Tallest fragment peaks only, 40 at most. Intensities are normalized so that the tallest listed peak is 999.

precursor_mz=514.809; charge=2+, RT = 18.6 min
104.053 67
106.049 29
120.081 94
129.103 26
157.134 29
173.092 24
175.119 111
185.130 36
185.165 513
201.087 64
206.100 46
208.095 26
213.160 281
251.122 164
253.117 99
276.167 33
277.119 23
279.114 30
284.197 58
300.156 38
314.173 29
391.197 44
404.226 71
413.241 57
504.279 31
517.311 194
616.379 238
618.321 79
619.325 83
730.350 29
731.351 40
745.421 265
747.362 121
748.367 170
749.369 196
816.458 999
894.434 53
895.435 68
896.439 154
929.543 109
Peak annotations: y(1) (175.119), y(2) (276.167), y(3) (404.226), y(4) (517.311), y(5) (616.379), y(6) (745.421), y(7) (816.458), y(8) (929.543), b(2) (213.160), b(3) (284.197), b(4) (413.241), a(2) (185.165), int(LA-28) (157.134), int(AE-28) (173.092), int(LA) (185.130), int(AE) (201.087), int(AEV) (300.156), int(LAE) (314.173)
Leading candidate: VLAEVLQTR
Conf.: confident
Mods: none | Chemical formula: C45H81N13O14 | Explained intensity: 65% | Cleavages seen: 8 of 8 | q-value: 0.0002 | Source protein: Serine hydroxymethyltransferase 2 (glyA2, Q9KMP4) | Protein's organism: Vibrio cholerae | Residues the ladder does not order: none
Further peaks fit a co-eluting peptide: MFENLTDR, charge 2, m/z 513.24; its peaks: y(3) (391.197), y(4) (504.279), y(5) (618.321), y(6) (747.362), y(7) (894.434)

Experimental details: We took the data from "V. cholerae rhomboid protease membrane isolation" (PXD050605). The analysed material came from Vibrio cholerae O1 biovar El Tor str. N16961. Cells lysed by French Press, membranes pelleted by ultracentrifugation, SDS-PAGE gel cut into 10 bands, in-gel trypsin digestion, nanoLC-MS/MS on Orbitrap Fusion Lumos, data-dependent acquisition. Proteolysis: trypsin. Acquisition instrument: Orbitrap Fusion Lumos.